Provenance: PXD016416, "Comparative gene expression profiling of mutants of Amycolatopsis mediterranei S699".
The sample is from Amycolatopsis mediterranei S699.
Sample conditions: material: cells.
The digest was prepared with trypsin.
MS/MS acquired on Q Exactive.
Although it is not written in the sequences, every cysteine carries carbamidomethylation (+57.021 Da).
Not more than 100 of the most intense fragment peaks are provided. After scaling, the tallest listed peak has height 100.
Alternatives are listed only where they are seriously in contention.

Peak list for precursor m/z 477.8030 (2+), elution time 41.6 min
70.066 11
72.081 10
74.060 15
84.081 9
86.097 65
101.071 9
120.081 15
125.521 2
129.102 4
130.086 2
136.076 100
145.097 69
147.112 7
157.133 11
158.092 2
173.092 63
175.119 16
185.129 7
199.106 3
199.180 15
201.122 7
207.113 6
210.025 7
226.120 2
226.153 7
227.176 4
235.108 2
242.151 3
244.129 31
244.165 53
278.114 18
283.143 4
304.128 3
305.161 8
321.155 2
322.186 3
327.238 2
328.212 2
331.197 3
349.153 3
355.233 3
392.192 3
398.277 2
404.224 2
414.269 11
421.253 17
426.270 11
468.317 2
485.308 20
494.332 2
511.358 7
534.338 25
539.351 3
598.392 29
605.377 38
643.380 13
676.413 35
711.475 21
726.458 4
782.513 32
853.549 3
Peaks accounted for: y1 (147.112) | y2 (244.165) | y4 (414.269) | y5 (485.308) | y6 (598.392) | y7 (711.475) | y8 (782.513) | y9 (853.549) | b2 (173.092) | b3 (244.129) | y1-H2O (129.102) | y1-NH3 (130.086) | y2-H2O (226.153) | b3-H2O (226.120) | a1 (74.060) | a2 (145.097) | int(AL-CO) (157.133) | int(AL) (185.129) | int(LL-CO) (199.180) | int(LL) (227.176) | int(LAG) (242.151) | int(LLAG) (355.233) | P immonium (70.066) | K-NH3 immonium (84.081) | L/I immonium (86.097)
Hits:
1) TAALLAGLPK - 99%
Elemental formula: C44H79N11O12
Theoretical neutral mass: 953.5910 Da
Mass error: +0.5 ppm
Matched intensity: 56%
Bond coverage: 8 of 9
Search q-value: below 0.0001
Taxon: Amycolatopsis mediterranei
Observed mass: 953.591 Da
Order not fixed by the main ion series: G7-L8
Likely also present: GGYAAIVFR (2+), giving y1 (175.119) | b3 (278.114) | y2 (322.186) | b4 (349.153) | y3 (421.253) | y4 (534.338) | y5 (605.377) | y6 (676.413)